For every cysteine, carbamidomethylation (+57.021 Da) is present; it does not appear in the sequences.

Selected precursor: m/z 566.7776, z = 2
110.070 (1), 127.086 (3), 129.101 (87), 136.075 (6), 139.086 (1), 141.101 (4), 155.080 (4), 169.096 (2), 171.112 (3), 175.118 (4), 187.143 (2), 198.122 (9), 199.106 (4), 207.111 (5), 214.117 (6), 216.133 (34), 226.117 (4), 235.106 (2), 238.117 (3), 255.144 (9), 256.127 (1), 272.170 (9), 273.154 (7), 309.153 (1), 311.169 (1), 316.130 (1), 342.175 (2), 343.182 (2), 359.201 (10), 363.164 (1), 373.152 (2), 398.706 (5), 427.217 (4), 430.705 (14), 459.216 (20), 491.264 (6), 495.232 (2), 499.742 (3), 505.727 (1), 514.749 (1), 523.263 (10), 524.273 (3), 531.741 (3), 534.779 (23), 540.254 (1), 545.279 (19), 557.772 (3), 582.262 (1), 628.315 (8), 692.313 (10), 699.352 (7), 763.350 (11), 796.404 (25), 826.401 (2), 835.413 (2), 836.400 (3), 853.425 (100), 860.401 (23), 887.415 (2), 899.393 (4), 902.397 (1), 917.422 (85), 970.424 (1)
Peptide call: SKGPAM[Oxidation]WSPR
Posterior probability: 99%
Alternative assignments: none
Share of listed intensity explained: 76% | Bond coverage: 9 of 9 | Protein: tRNA uridine 5-carboxymethylaminomethyl modification enzyme MnmG (mnmG, A5FL86) | Position in protein: 86-95 | Taxon: Flavobacterium johnsoniae
Fragment annotation:
110.070 1 ?
127.086 3 int. GP-CO
129.101 87 ?
136.075 6 ?
139.086 1 ?
141.101 4 int. PA-CO
155.080 4 int. GP
169.096 2 int. PA
171.112 3 ?
175.118 4 y1
187.143 2 ?
198.122 9 b2-H2O
199.106 4 b2-NH3
207.111 5 ?
214.117 6 ?
216.133 34 b2
226.117 4 int. GPA
235.106 2 ?
238.117 3 ?
255.144 9 b3-H2O
256.127 1 b3-NH3
272.170 9 y2
273.154 7 b3
309.153 1 ?
311.169 1 ?
316.130 1 int. PAM[Oxidation]
342.175 2 y3-NH3
343.182 2 ?
359.201 10 y3
363.164 1 ?
373.152 2 int. GPAM[Oxidation]
398.706 5 y7-CH4SO 2+
427.217 4 y8-CH4SO 2+
430.705 14 y7 2+
459.216 20 y8 2+
491.264 6 y9-CH4SO 2+
495.232 2 ?
499.742 3 ?
505.727 1 ?
514.749 1 y9-NH3 2+
523.263 10 y9 2+
524.273 3 ?
531.741 3 ?
534.779 23 prec-CH4SO 2+
540.254 1 ?
545.279 19 y4
557.772 3 prec-H2O 2+
582.262 1 ?
628.315 8 y5-CH4SO
692.313 10 y5
699.352 7 y6-CH4SO
763.350 11 y6
796.404 25 y7-CH4SO
826.401 2 ?
835.413 2 ?
836.400 3 ?
853.425 100 y8-CH4SO
860.401 23 y7
887.415 2 ?
899.393 4 ?
902.397 1 ?
917.422 85 y8
970.424 1 ?

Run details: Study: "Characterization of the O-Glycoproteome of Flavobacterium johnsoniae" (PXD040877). The sample analysed here came from Flavobacterium johnsoniae UW101. The proteins had been digested by trypsin. Recorded on Orbitrap Fusion Lumos.